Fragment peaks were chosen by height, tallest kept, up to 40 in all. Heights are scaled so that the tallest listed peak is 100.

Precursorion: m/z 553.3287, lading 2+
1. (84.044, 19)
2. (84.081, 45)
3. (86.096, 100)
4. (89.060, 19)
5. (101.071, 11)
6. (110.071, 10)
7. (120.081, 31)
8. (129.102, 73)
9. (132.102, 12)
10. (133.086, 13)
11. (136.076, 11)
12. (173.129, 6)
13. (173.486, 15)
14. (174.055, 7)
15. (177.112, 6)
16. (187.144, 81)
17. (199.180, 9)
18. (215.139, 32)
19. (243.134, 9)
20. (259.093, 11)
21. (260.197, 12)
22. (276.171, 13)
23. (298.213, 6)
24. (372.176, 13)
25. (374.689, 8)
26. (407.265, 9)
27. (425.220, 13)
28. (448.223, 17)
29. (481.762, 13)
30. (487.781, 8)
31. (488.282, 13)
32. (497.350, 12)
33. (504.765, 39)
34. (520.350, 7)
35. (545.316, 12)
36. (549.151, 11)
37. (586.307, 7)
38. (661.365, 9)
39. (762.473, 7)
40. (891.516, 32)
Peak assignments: {"imm E-H2O": 84.044, "imm K-NH3": 84.081, "imm L/I": 86.096, "imm F": 120.081, "y1": 132.102, "a2": 187.144, "b2": 215.139, "int(LE)": 243.134, "int(EE)": 259.093, "y2": 260.197, "int(FK)": 276.171, "int(LEE)": 372.176, "y3": 407.265, "b8(2+)": 487.781, "y4": 520.350, "b5": 586.307, "y6": 762.473, "y7": 891.516}
Leading candidate: TLEEIIFKL 99%
Chemical formula: C53H88N10O15 | Share of listed intensity explained: 57% | Backbone bonds with an ion: 6 of 8 | Protein match: Polycomb group RING finger protein 5 (PCGF5, Q86SE9) | Taxon: Homo sapiens | Neutral mass: 1104.643 Da | Residues the ladder does not order: T1-L2, E4-I5

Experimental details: Species of origin: Homo sapiens. Recorded for this sample: run type: fraction series; strain: SK-N-MC expressing HLA-A*02:01; material: cells; health: Ewing sarcoma; treatment: interferon gamma; dose: 100 IU/mL; time: 24 h; extract: HLA class I peptides (bb7.2 immunoprecipitation); fraction: 6. Note that the peptides were measured with no protease digestion. Instrument = Orbitrap Fusion; fragmentation = HCD.